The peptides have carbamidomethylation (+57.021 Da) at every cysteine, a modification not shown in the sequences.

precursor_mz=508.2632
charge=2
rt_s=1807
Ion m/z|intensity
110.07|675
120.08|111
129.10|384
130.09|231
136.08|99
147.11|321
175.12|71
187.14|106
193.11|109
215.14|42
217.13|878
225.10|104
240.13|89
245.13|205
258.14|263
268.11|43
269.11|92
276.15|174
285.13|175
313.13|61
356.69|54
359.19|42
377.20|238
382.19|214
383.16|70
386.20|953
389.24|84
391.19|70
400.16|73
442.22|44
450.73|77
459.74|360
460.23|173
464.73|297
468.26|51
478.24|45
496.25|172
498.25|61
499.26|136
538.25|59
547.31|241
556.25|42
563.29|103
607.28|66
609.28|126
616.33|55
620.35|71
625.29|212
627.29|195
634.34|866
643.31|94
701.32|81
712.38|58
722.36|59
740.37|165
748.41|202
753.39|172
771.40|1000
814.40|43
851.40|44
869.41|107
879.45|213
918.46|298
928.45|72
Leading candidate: PFHSSALEK, probability 99%
Modifications: none | Molecular formula: C46H70N12O14 | Error: -1.6 ppm | Bonds covered: 8 of 8 | Species: Homo sapiens | Precursor neutral mass: 1014.512 Da | Residues whose order the peaks leave open: none
Peak assignments: {"y(7)": 771.40, "y(7)^2": 386.20, "a(2)": 217.13, "y(6)": 634.34, "immonium H": 110.07, "y(1)-H2O": 129.10, "y(8)^2": 459.74, "y(1)": 147.11, "y(8)": 918.46, "y(2)-H2O": 258.14, "y(5)": 547.31, "y(7)-H2O^2": 377.20, "y(1)-NH3": 130.09, "b(3)": 382.19, "b(2)": 245.13, "b(6)": 627.29, "int(FH)": 285.13, "y(2)": 276.15, "y(7)-H2O": 753.39, "b(7)": 740.37, "precursor-H2O^2": 499.26, "b(6)-H2O": 609.28, "immonium F": 120.08, "b(8)": 869.41, "int(HS)": 225.10, "y(3)": 389.24, "y(8)-H2O^2": 450.73, "b(7)-H2O": 722.36, "a(7)": 712.38, "y(6)-H2O": 616.33, "b(8)-H2O": 851.40, "int(SSAL)": 359.19, "b(5)": 556.25}

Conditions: Sample species: Homo sapiens. These are HCD spectra.